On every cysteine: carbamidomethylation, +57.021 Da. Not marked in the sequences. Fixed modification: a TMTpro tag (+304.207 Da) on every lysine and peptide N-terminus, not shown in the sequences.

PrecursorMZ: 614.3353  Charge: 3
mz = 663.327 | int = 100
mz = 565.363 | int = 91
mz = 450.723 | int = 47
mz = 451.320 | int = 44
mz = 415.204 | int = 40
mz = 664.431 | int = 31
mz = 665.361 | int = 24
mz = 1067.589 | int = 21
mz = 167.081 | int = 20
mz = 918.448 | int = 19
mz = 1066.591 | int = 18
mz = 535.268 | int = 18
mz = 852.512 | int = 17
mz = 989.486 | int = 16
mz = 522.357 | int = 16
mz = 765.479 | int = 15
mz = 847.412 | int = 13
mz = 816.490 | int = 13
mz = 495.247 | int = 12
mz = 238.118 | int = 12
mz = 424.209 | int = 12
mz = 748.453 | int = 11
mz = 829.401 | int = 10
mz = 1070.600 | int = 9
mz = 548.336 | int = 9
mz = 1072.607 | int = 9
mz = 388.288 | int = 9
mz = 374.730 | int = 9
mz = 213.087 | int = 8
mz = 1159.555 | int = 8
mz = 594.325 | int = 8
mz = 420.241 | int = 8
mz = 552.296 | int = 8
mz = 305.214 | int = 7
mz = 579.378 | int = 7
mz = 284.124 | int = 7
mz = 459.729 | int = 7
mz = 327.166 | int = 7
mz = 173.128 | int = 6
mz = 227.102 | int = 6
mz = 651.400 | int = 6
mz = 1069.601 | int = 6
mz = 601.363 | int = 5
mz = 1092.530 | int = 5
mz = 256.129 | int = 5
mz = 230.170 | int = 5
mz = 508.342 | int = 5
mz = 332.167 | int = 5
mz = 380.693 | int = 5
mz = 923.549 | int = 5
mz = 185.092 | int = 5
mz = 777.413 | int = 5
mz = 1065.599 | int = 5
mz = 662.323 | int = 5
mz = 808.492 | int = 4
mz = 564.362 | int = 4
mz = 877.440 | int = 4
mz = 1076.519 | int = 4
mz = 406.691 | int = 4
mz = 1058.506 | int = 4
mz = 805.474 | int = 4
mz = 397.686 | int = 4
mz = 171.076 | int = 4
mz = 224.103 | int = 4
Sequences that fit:
1) DDQPSAASTVNK (confidence 99%)
Modified residues: only the fixed ones
Bond coverage: 10 of 11
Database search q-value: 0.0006
Source protein: Rho family-interacting cell polarization regulator 1 (Ripor1, Q68FE6)
Position in protein: 322-333
Organism: Mus musculus
Neutral mass: 1839.984 Da
Order not shown by the fragments: P4-S5
Ion assignments:
- int PS-H2O, 167.08
- int PS, 185.09
- int PSA-H2O, 238.12
- int PSA, 256.13
- whole tag, 305.21
- int PSAA, 327.17
- y4-NH3++, 374.73
- b1, 420.24
- y1, 451.32
- b2, 535.27
- y2-NH3, 548.34
- y2, 565.36
- b3, 663.33
- y3, 664.43
- y4-NH3, 748.45
- y4, 765.48
- b5-H2O, 829.40
- b5, 847.41
- y5, 852.51
- b6, 918.45
- y6, 923.55
- b7, 989.49
- b8-H2O, 1058.51
- b8, 1076.52
- b9-H2O, 1159.56

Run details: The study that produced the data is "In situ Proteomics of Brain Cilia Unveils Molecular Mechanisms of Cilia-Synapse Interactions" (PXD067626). Sample species: Mus musculus. Experimental condition: extract: streptavidin-enriched biotinylated proteins; fraction: fraction 3. Protease used: trypsin. Dissociation method: HCD.